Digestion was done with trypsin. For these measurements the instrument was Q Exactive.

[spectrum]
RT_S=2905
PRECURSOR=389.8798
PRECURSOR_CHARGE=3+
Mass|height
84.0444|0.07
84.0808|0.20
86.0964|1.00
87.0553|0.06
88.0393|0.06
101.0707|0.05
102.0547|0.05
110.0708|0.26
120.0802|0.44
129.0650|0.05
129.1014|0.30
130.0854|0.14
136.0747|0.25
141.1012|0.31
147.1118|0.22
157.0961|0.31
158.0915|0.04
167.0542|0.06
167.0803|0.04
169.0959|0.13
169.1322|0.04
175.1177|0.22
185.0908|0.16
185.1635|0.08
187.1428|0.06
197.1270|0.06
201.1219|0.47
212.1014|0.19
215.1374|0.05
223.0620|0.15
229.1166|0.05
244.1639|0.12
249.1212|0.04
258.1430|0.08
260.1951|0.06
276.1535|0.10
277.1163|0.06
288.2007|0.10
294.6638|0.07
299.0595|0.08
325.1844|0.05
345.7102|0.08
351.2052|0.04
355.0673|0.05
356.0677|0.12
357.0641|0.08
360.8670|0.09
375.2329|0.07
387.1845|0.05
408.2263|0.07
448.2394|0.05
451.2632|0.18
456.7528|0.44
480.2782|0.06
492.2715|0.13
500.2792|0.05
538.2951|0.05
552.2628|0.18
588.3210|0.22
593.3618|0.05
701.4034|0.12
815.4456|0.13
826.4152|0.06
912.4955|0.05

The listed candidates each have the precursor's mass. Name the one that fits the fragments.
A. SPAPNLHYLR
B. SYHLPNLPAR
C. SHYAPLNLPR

A.

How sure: confident
Peak labels: 175.1177 = y1, 288.2007 = y2, 451.2632 = y3, 588.3210 = y4, 294.6638 = y4^2, 701.4034 = y5, 351.2052 = y5^2, 815.4456 = y6, 408.2263 = y6^2, 912.4955 = y7, 456.7528 = y7^2, 492.2715 = y8^2, 360.8670 = y9^3, 185.0908 = b2, 158.0915 = y1-17, 448.2394 = y7-17^2, 167.0803 = b2-18, 157.0961 = a2, 141.1012 = int. PA-28, 169.0959 = int. PA, 212.1014 = int. PN, 325.1844 = int. PNL, 86.0964 = immonium L/I, 87.0553 = immonium N, 110.0708 = immonium H, 136.0747 = immonium Y